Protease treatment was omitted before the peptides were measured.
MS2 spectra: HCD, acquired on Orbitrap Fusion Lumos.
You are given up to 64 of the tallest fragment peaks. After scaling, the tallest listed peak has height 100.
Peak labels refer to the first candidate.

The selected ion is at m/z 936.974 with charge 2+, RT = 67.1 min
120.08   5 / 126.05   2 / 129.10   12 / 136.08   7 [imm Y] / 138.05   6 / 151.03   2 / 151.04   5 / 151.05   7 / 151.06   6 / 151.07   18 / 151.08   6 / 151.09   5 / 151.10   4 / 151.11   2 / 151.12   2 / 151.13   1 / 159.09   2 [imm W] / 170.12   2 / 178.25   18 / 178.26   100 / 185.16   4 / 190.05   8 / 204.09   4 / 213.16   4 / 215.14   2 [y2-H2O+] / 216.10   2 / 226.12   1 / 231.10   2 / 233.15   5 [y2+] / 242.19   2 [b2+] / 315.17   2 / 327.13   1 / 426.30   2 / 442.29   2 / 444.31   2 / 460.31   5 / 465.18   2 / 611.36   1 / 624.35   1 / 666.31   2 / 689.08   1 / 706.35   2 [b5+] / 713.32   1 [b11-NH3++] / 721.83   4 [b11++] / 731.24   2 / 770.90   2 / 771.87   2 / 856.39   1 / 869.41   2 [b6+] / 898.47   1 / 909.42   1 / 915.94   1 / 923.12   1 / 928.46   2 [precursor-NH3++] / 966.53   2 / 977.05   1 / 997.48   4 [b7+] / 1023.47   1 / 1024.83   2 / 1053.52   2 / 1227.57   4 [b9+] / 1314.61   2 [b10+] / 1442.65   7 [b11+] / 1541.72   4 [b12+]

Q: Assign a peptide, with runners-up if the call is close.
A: IKYDWYQTESQVVIT (prob. 99%)

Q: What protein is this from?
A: Protein SGT1 homolog (SUGT1, Q9Y2Z0), residues 172 to 186.